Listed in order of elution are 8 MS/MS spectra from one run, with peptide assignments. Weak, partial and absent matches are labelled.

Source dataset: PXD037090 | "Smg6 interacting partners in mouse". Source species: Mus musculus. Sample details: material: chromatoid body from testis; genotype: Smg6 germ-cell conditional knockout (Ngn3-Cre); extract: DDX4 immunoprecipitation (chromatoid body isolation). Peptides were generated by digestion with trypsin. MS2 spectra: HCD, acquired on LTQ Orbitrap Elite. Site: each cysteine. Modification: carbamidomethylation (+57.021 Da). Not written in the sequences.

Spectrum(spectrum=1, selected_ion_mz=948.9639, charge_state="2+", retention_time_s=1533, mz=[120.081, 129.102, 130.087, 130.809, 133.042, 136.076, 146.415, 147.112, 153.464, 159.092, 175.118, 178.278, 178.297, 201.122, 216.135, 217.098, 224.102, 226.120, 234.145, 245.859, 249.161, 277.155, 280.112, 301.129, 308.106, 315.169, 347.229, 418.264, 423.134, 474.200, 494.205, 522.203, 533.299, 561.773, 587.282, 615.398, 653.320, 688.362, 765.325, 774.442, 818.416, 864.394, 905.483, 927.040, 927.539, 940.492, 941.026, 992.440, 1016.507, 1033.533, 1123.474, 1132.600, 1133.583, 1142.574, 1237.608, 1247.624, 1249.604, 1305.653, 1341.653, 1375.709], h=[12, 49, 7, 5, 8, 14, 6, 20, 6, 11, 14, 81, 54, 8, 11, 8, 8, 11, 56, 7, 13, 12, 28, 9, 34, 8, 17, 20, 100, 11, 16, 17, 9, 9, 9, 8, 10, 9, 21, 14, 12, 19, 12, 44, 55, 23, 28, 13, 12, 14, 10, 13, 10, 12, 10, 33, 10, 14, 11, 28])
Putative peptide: CFDVKDVQMLQDAISK (99%)
Identified fragments: F immonium (120.081) | y1-H2O (129.102) | y1-NH3 (130.087) | a1 (133.042) | y1 (147.112) | internal-IS (201.122) | y2-H2O (216.135) | y2 (234.145) | a2 (280.112) | b2 (308.106) | y3 (347.229) | y4 (418.264) | b3 (423.134) | internal-DVQM (474.200) | a4 (494.205) | b4 (522.203) | y5 (533.299) | y12++ (688.362) | b6 (765.325) | y7 (774.442) | b7 (864.394) | y8 (905.483) | b8 (992.440) | y9-NH3 (1016.507) | y9 (1033.533) | b9 (1123.474) | y10 (1132.600) | y11 (1247.624) | y12 (1375.709)

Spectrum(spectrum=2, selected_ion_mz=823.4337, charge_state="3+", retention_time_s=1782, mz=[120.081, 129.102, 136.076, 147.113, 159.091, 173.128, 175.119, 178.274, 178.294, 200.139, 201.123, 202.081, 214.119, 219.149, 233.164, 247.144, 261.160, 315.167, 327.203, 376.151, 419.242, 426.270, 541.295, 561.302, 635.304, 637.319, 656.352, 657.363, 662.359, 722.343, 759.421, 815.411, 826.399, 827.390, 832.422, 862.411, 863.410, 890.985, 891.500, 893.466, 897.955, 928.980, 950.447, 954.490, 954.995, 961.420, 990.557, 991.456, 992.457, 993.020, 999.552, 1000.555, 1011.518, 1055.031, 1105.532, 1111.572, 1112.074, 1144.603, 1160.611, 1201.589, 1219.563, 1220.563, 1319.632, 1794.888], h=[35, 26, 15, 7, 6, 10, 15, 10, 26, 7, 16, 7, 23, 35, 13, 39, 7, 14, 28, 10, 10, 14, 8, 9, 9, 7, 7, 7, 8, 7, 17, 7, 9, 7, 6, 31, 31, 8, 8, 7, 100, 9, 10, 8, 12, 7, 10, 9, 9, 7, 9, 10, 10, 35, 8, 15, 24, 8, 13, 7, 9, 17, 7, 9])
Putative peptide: VFISNIPYDMKWQAIKDLMR (90%)
Identified fragments: F immonium (120.081) | Y immonium (136.076) | W immonium (159.091) | y1 (175.119) | a2 (219.149) | b2 (247.144) | internal-ISN (315.167) | internal-PYD (376.151) | y3 (419.242) | b5 (561.302) | b6-NH3 (657.363) | y5 (662.359) | y14++ (897.955) | y15++ (954.490) | y15++ 13C (954.995) | y16++ (1011.518) | y17++ (1055.031) | y18++ (1111.572) | y18++ 13C (1112.074) | y9 (1160.611) | y14 (1794.888)

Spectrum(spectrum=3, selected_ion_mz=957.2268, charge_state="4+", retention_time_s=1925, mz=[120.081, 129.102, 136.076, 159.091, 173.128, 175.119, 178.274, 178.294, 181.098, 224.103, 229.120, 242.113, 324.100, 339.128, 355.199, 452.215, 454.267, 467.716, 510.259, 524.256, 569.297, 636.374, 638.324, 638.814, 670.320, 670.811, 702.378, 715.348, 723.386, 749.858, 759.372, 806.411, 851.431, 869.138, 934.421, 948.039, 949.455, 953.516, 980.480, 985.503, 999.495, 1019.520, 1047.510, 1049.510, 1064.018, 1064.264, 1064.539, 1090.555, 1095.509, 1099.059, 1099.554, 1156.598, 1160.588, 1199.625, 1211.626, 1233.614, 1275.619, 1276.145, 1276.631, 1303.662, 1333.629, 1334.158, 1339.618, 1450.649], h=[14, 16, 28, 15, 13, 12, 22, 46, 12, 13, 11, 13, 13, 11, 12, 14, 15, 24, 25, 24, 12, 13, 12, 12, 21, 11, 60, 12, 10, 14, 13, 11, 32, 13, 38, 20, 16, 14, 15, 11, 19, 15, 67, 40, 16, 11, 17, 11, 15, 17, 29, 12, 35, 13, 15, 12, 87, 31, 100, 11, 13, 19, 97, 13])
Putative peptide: YCVRPNSGIIDPGSIVTVSVMLQPFDYDPNEKSK (90%)
Identified fragments: F immonium (120.081) | y1-H2O (129.102) | Y immonium (136.076) | internal-PGS-H2O (224.103) | internal-ID (229.120) | internal-PGS (242.113) | b2 (324.100) | internal-PGSI (355.199) | internal-PGSIV (454.267) | b8++ (467.716) | b9++ (524.256) | b11++ (638.324) | y11++ (670.320) | y6 (702.378) | b13++ (715.348) | b14-H2O++ (749.858) | b15-H2O++ (806.411) | b8 (934.421) | y16++ (949.455) | y8 (980.480) | b19-H2O++ (999.495) | b9 (1047.510) | y18++ (1049.510) | y9 (1095.509) | y19++ (1099.059) | y19++ 13C (1099.554) | b10 (1160.588) | b11 (1275.619) | y23++ (1276.145) | b11 13C (1276.631) | y11 (1339.618) | y12-NH3 (1450.649)

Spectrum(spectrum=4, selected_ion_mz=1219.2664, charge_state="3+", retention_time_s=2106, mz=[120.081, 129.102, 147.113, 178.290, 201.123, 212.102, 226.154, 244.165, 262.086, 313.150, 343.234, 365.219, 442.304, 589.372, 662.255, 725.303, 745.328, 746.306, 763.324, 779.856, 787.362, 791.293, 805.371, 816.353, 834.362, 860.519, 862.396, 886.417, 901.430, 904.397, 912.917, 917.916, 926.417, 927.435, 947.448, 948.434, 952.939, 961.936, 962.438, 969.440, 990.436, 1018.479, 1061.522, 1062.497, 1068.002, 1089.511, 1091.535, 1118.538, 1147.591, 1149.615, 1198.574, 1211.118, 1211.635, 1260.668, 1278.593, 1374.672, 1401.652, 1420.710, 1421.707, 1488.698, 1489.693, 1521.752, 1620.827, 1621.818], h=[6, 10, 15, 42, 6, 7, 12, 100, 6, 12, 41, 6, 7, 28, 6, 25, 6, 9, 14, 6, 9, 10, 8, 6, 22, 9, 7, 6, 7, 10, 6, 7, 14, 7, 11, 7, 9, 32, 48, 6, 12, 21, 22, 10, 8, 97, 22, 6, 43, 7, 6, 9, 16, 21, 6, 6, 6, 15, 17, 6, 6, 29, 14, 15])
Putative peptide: STGCYRPPAVPNTSSFEAIVTCIGDDGTIFVVPK (99%)
Identified fragments: F immonium (120.081) | y1-H2O (129.102) | y1 (147.113) | internal-VT (201.123) | internal-PN (212.102) | y2-H2O (226.154) | y2 (244.165) | internal-TC (262.086) | internal-PNT (313.150) | y3 (343.234) | internal-PPAV (365.219) | y4 (442.304) | y5 (589.372) | b6 (725.303) | b15-NH3++ (779.856) | y8 (860.519) | b17-NH3++ (917.916) | b17++ (926.417) | b18-H2O++ (952.939) | b18++ (961.936) | b18++ 13C (962.438) | b9 (990.436) | b19++ (1018.479) | a10 (1061.522) | b20++ (1068.002) | b10 (1089.511) | b21++ (1118.538) | y11 (1147.591) | y12 (1260.668) | b13 (1401.652) | y13 (1420.710) | y13 13C (1421.707) | b14 (1488.698) | b14 13C (1489.693) | y14 (1521.752) | y15 (1620.827) | y15 13C (1621.818)

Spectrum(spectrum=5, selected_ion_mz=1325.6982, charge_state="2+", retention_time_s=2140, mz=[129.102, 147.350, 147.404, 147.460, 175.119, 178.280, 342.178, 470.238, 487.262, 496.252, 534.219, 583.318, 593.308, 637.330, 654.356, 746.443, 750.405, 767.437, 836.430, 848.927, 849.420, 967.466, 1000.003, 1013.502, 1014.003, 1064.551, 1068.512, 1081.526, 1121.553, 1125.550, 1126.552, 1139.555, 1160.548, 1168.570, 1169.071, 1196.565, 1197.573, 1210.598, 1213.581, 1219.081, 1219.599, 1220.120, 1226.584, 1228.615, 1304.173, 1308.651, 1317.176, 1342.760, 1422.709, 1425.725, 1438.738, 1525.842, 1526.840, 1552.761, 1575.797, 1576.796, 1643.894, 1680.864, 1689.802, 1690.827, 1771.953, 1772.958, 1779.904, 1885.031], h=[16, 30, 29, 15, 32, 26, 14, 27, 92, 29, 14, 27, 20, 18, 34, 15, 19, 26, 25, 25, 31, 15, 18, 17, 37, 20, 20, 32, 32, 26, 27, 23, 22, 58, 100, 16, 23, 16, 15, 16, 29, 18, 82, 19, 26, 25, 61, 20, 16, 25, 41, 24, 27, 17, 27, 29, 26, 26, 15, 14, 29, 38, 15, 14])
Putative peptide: ALTTGDISLVKELLDSGINVDSSFR (60%) or anything else (40%)
Identified fragments: y1 (175.119) | y4 (496.252) | y10 (1081.526) | y11 (1196.565) | y11 13C (1197.573) | prec-NH3++ (1317.176) | y13 (1422.709)

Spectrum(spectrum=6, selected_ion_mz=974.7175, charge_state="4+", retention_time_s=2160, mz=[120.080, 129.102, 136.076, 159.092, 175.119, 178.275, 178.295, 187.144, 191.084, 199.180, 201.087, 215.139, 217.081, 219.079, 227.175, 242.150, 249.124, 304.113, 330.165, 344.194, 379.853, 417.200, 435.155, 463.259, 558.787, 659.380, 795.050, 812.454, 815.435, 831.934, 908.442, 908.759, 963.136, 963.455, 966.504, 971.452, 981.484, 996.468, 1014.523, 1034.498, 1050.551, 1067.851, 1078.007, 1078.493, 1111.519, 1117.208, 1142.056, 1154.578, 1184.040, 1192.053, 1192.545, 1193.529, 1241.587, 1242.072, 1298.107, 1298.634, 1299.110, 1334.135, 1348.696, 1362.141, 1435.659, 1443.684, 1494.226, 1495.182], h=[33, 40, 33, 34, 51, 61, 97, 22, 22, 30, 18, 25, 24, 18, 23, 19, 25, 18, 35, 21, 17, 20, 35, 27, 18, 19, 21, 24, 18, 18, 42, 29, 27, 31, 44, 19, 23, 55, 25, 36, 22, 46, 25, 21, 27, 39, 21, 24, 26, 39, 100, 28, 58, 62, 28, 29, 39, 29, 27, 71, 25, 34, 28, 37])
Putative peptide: MSSELFTLTYGALVTQLCKDYENDEDVNKQLDR (90%)
Identified fragments: F immonium (120.080) | Y immonium (136.076) | y1 (175.119) | a2 (191.084) | b2 (219.079) | internal-GAL (242.150) | internal-SSE (304.113) | internal-SEL (330.165) | internal-SSEL (417.200) | b4 (435.155) | internal-FTLT (463.259) | y9++ (558.787) | y5 (659.380) | y23+++ (908.442) | y25+++ (996.468) | y27+++ (1067.851) | y29+++ (1154.578) | y19++ (1192.053) | y19++ 13C (1192.545) | y20++ (1241.587) | y21++ (1298.107) | y23++ (1362.141) | y24++ (1443.684) | y25++ (1494.226)

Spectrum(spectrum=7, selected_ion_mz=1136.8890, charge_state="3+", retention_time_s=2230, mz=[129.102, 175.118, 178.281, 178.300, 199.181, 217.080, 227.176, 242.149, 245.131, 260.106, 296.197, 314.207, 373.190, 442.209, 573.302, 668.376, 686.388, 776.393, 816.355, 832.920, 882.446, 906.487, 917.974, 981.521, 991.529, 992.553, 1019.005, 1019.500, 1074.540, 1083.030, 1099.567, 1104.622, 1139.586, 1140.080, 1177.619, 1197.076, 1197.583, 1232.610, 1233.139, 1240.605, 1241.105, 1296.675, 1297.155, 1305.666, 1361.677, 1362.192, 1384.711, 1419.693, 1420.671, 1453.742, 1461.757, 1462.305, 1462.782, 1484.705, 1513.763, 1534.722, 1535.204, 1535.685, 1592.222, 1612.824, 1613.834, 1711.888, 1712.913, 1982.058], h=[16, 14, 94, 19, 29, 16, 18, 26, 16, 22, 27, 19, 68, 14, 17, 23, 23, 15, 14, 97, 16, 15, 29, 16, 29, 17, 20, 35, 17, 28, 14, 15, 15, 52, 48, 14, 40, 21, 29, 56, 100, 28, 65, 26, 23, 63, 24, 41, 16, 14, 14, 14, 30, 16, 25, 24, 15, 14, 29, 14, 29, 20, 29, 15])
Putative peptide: LLDTEDELSDIQSDAVPSEVRDWLASTFTR (90%)
Identified fragments: y1 (175.118) | a2 (199.181) | b2 (227.176) | a3 (314.207) | b7 (816.355) | y14++ (832.920) | y15++ (882.446) | y16++ (917.974) | y8 (981.521) | y18++ (1019.005) | y18++ 13C (1019.500) | y19-NH3++ (1074.540) | y19++ (1083.030) | y20++ (1139.586) | y21++ (1197.076) | y22++ (1240.605) | y22++ 13C (1241.105) | y23++ (1297.155) | y24++ (1361.677) | b27-H2O++ (1484.705)
Probable co-eluting peptide: LMQLSLIQQGTVDGIVVVESGHLTLENCLLK (3+, m/z 1136.62): b2 (245.131) | b3 (373.190) | b5 (573.302) | b6 (686.388) | y6 (776.393) | y13 (1513.763) | y14 (1612.824)

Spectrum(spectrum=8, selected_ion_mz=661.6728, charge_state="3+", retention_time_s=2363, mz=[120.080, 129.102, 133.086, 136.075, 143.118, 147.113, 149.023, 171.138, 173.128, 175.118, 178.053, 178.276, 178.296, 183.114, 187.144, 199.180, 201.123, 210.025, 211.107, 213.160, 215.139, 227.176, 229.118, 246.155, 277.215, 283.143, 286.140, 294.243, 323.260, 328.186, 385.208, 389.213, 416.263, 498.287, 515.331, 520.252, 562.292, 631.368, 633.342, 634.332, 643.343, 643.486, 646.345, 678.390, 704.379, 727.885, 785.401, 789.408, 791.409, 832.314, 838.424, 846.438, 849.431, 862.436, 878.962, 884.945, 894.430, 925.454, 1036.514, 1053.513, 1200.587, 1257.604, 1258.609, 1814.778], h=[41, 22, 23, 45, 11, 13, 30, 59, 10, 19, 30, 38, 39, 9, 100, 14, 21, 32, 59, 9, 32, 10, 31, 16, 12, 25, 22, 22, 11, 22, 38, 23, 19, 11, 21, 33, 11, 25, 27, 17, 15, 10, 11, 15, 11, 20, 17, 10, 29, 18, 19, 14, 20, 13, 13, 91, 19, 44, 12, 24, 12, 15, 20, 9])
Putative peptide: (ac)-SVVGIDLGFQSCYVAVAR (99%)
Identified fragments: F immonium (120.080) | Y immonium (136.075) | y1 (175.118) | a2 (201.123) | b2-H2O (211.107) | b2 (229.118) | y2 (246.155) | internal-GID (286.140) | b3 (328.186) | b4 (385.208) | y4 (416.263) | b5 (498.287) | y5 (515.331) | y6 (678.390) | y7 (838.424) | y8 (925.454) | y9 (1053.513) | y10 (1200.587) | y11 (1257.604) | y11 13C (1258.609)
Probable co-eluting peptide: YFDSFGDLSSASAIMGNAK (3+, m/z 660.97): y1 (147.113) | y4 (389.213) | y5 (520.252) | y6 (633.342) | y7 (704.379) | y8 (791.409) | b7 (832.314) | y11 (1036.514)